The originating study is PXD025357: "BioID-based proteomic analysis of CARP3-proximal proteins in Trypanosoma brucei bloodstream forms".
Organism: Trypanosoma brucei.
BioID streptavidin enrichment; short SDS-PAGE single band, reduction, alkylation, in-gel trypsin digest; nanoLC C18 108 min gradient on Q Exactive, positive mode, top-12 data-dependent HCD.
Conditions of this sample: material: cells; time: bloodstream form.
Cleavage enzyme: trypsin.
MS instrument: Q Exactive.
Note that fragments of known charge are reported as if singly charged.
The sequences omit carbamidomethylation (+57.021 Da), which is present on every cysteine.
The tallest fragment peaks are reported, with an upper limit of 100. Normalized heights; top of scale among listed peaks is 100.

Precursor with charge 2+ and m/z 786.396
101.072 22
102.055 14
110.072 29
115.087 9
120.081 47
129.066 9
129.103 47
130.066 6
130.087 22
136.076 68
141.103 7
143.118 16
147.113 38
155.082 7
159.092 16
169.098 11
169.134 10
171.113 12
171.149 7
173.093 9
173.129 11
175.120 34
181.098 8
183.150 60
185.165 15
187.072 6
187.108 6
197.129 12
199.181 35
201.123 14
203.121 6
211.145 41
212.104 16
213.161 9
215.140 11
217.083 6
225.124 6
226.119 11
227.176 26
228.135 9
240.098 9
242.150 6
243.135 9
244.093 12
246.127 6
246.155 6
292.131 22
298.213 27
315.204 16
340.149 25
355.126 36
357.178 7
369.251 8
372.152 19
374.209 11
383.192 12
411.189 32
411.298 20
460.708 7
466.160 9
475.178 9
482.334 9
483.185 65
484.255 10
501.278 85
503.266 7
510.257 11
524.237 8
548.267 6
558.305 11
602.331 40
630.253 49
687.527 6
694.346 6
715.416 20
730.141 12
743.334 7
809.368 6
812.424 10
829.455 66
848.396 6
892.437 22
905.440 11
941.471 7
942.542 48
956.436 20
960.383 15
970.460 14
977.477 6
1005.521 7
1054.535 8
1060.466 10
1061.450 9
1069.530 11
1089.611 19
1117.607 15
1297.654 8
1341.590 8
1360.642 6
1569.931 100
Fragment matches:
* 101.072 = immonium Q
* 120.081 = immonium F
* 175.120 = y1
* 246.155 = y2
* 355.126 = b3
* 357.178 = int TPSA
* 372.152 = int DQQ
* 466.160 = b4-NH3
* 483.185 = b4
* 484.255 = y5-NH3
* 501.278 = y5
* 503.266 = int QFLN
* 602.331 = y6
* 630.253 = b5
* 715.416 = y7
* 743.334 = b6
* 812.424 = y8-NH3
* 829.455 = y8
* 942.542 = y9
* 970.460 = b8
* 1089.611 = y10
Peptide matches:
  [Gln->pyro-Glu]-QDQQFLNLTPSAAR (99%)
Modifications: cyclisation to pyroglutamate on the N-terminus; Theoretical neutral mass: 1570.7740 Da; Intensity explained: 34%; Taxon: Trypanosoma brucei; Order taken from the database: Q1-Q3, P10-A12